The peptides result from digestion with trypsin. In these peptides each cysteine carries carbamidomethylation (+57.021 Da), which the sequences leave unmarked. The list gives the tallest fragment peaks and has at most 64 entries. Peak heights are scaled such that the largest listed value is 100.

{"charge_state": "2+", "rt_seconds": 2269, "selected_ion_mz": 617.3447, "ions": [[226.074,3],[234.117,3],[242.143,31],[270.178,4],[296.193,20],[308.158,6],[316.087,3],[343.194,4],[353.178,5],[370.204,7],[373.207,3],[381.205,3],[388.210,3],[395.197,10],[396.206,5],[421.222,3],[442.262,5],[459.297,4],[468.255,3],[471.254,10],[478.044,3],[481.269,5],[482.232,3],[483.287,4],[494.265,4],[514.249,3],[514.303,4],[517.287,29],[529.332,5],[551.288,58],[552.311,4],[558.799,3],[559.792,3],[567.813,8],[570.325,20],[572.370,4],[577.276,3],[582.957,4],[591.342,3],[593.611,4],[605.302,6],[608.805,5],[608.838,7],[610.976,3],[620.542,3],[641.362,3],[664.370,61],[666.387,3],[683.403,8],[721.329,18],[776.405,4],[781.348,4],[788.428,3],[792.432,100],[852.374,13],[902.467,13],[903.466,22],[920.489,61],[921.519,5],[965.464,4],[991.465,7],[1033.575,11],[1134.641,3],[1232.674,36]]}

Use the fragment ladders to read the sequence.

Neutral precursor mass: 1232.675 Da, from m/z 617.3447 at charge 2+.

y-ion series, C-terminus onward, starting at 19.018 (water plus a proton):
y 395.197: +376.179 = an open gap
y 494.265: +99.068 = V
y 551.288: +57.023 = G
y 664.370: +113.082 = L/I
y 792.432: +128.062 = Q
y 920.489: +128.057 = Q
y 1033.575: +113.086 = L/I
y 1134.641: +101.066 = T
What is left from the last y ion to MH+: 99.04 = V

Take a proton (1.007) as the start and read the b series from the N-terminus:
b 442.262: +441.255 = an open gap
b 570.325: +128.063 = Q
b 683.403: +113.078 = L/I

Result: VTLQQLGV<376.179>, incomplete where a mass is shown. L stands for leucine or isoleucine, which have the same mass.

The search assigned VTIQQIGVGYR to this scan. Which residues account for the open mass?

376.179 = GYR (calculated 376.186)
The peptide's calculated mass is 1232.688 Da.

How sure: secure
Assigned peaks: 270.18 = IGV internal, 296.19 = b3-18, 343.19 = TIQ internal, 370.20 = IQQ internal, 388.21 = y7-17^2, 395.20 = y3, 442.26 = b4, 471.25 = TIQQ internal, 483.29 = IQQI internal, 494.27 = y4, 517.29 = y9^2, 551.29 = y5, 552.31 = b5-18, 558.80 = y10-18^2, 567.81 = y10^2, 570.33 = b5, 608.84 = prec-17^2, 664.37 = y6, 666.39 = b6-17, 683.40 = b6, 792.43 = y7, 903.47 = y8-17, 920.49 = y8, 1033.58 = y9, 1134.64 = y10